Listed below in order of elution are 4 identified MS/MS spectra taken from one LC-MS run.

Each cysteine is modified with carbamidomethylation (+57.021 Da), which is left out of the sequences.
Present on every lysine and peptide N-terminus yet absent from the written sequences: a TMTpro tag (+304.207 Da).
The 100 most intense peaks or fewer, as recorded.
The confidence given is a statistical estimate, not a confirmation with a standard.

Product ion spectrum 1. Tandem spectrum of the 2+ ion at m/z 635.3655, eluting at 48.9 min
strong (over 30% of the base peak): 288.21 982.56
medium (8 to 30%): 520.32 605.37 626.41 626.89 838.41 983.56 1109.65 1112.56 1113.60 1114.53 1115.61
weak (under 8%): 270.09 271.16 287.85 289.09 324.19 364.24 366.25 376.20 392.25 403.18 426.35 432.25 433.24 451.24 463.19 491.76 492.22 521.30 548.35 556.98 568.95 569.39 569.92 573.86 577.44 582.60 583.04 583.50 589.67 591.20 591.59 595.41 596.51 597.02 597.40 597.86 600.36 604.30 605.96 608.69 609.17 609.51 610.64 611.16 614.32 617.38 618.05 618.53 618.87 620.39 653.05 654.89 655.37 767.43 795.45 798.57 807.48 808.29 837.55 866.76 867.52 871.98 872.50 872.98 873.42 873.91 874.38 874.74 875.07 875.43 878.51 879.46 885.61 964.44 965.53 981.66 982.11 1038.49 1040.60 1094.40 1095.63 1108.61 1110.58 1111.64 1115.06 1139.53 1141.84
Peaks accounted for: 288.21: y2; 392.25: b1; 520.32: b3; 521.30: b3 isotope; 605.37: a4; 620.39: y5-NH3; 626.41: precursor-H2O++; 807.48: y7; 808.29: y7 isotope; 867.52: b6; 878.51: y8; 879.46: y8 isotope; 982.56: b7; 983.56: b7 isotope; 1095.63: b8
Peptide matches:
* SAGLPHDLR [very high]
Mods: only the fixed ones
Error: +0.2 ppm
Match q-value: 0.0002

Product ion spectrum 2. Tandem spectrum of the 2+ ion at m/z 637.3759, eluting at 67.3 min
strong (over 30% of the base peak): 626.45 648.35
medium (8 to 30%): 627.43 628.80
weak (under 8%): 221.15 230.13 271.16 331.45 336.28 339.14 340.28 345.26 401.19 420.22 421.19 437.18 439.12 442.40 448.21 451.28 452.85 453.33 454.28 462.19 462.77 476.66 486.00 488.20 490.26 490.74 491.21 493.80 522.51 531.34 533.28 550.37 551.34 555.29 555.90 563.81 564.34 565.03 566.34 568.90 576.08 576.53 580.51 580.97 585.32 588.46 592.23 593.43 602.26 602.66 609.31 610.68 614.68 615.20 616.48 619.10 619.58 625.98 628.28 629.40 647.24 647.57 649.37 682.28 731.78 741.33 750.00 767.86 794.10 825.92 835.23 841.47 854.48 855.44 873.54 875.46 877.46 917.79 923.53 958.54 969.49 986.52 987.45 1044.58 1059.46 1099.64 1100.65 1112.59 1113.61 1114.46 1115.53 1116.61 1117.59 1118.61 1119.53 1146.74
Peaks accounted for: 420.22: b1; 421.19: b1 isotope; 626.45: y5; 627.43: y5 isotope; 648.35: b3; 649.37: b3 isotope; 854.48: y7; 1099.64: b7; 1100.65: b7 isotope
Peptide matches:
* DIDPQILR [very high]
Mods: only the fixed ones
Error: +0.8 ppm
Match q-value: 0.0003

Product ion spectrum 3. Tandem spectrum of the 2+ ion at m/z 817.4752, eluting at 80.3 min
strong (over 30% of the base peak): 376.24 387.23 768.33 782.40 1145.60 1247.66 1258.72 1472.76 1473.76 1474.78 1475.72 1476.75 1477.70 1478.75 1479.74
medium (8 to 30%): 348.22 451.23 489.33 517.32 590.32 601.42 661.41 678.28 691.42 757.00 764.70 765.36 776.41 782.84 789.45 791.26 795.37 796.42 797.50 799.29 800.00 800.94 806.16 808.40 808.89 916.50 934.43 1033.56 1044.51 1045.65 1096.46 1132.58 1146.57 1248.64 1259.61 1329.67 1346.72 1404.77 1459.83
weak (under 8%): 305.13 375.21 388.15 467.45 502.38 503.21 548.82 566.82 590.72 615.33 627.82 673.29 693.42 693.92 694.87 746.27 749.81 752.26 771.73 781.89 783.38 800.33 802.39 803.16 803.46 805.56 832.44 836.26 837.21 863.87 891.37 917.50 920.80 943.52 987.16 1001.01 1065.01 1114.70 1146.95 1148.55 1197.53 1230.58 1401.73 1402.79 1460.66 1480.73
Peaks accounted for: 348.22: a1; 376.24: b1; 387.23: y3; 388.15: y3 isotope; 489.33: b2; 502.38: y4; 590.32: b3; 601.42: y5; 691.42: b4; 802.39: b5-H2O; 803.46: b5-NH3; 808.40: precursor-H2O++; 916.50: b6-H2O; 934.43: b6; 943.52: y8; 1033.56: b7; 1044.51: y9; 1045.65: y9 isotope; 1114.70: b8-H2O; 1132.58: b8; 1145.60: y10; 1146.57: y10 isotope; 1230.58: b9-NH3; 1247.66: b9; 1248.64: b9 isotope; 1258.72: y11; 1259.61: y11 isotope; 1329.67: b10-NH3; 1346.72: b10; 1459.83: b11; 1460.66: b11 isotope
Peptide matches:
* ALTTENVVDVLR [very high]
Mods: only the fixed ones
Error: -0.8 ppm
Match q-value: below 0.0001

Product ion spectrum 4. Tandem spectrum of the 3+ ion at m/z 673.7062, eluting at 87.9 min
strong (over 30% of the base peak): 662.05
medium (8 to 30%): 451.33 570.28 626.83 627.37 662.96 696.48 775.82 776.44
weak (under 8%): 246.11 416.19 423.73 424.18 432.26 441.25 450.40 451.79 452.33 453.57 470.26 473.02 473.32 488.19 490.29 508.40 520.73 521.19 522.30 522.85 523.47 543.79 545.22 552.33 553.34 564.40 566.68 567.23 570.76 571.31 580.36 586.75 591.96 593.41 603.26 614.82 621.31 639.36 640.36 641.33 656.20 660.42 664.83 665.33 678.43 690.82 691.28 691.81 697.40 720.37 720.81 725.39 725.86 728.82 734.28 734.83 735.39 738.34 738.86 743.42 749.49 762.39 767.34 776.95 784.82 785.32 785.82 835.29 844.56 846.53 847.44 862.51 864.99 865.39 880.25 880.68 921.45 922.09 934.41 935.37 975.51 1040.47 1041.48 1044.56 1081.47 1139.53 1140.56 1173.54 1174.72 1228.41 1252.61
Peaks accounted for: 451.33: y1; 520.73: b6++; 521.19: b2; 552.33: y2; 553.34: y2 isotope; 570.28: b7++; 621.31: y3-H2O; 626.83: b8++; 639.36: y3; 640.36: y3 isotope; 662.05: b9++; 678.43: y4-H2O; 690.82: b10++; 696.48: y4; 697.40: y4 isotope; 734.28: b11++; 749.49: y5-H2O; 767.34: y5; 775.82: b12-H2O++
Peptide matches:
* ESEFGWVLAGSTK [high]
Mods: only the fixed ones
Error: -0.1 ppm
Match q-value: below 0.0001

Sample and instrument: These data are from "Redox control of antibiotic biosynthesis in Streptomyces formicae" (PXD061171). Derived from Streptomyces formicae. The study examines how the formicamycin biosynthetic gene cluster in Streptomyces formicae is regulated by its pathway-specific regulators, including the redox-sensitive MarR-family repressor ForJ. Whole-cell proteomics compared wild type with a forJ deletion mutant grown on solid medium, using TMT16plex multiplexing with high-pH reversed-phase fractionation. The sample: material: whole-cell biomass; medium: SFM agar; time: 5 days growth. The digesting enzyme was trypsin. The instrument in this experiment was Orbitrap Eclipse; ions were fragmented by CID. MS2 resolution: low (0.5 m/z tolerance).